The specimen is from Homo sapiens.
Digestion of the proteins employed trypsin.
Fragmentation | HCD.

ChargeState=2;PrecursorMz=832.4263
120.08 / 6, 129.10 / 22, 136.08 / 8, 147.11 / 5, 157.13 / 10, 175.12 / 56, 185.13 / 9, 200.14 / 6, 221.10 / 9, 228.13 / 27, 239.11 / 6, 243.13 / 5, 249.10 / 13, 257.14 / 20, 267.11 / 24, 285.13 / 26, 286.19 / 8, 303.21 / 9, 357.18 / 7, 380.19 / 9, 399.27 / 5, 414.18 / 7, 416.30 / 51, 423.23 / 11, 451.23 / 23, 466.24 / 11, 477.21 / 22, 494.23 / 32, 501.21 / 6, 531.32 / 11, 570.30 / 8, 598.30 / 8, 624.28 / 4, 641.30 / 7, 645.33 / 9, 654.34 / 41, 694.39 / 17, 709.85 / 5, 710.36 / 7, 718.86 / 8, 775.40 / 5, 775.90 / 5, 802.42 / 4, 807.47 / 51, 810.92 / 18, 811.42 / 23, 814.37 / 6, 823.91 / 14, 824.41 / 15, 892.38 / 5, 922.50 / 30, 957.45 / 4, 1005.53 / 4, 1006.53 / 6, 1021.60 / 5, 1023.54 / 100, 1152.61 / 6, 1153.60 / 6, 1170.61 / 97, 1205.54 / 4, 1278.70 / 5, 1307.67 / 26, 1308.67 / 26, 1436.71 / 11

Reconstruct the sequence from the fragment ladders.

With a charge of 2+, the precursor at m/z 832.4263 amounts to 1662.838 Da as a neutral molecule.

y-ion series, C-terminus onward, starting at 19.018 (water plus a proton):
y1 175.12: +156.10 = R
y2 303.21: +128.09 = K
y3 416.30: +113.09 = L/I
y4 531.32: +115.02 = D
y5 694.39: +163.07 = Y
y6 807.47: +113.08 = L/I
y7 922.50: +115.03 = D
y8 1023.54: +101.04 = T
y9 1170.61: +147.07 = F
y10 1307.67: +137.06 = H
y11 1436.71: +129.04 = E
From the last y ion to the whole peptide (MH+): 227.14 = possibly A + R, or L/I + N, or Q + V

b series (read from the N-terminus; start 1.007, a proton):
b2 228.13: +227.12 = possibly A + R, or L/I + N, or Q + V
b3 357.18: +129.05 = E
b4 494.23: +137.05 = H
b5 641.30: +147.07 = F

Combined: <227.12>EHFTDLYDLKR. These steps give only the mass of each gap. Mass does not tell L from I, so L stands for either.

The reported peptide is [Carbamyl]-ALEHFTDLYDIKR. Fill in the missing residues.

227.12 Da is [Carbamyl]-AL, whose residues add up to 227.127.
The whole peptide comes to 1662.837 Da, against 1662.838 measured.

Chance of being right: 0.99
Fragment matches:
y1	175.12
y2	303.21
y3	416.30
y4	531.32
y5	694.39
y6	807.47
y7	922.50
y8	1023.54
y9	1170.61
y10	1307.67
y10(2+)	654.34
y11	1436.71
y11(2+)	718.86
y12(2+)	775.40
b2	228.13
b3	357.18
b4	494.23
b5	641.30
y2-17	286.19
y3-17	399.27
y8-18	1005.53
y9-18	1152.61
y9-17	1153.60
y10-18(2+)	645.33
y11-18(2+)	709.85
a2	200.14
a4	466.24
parent-17(2+)	823.91
internal-EH-28	239.11
internal-LE	243.13
internal-EH-18	249.10
internal-HF-28	257.14
internal-EH	267.11
internal-HF	285.13
internal-LEH	380.19
internal-EHF	414.18
internal-HFTD	501.21
Imm-F	120.08
Imm-Y	136.08
y11-18(2+)+i	710.36
y12(2+)+i	775.90
parent-17(2+)+i	824.41
y10+i	1308.67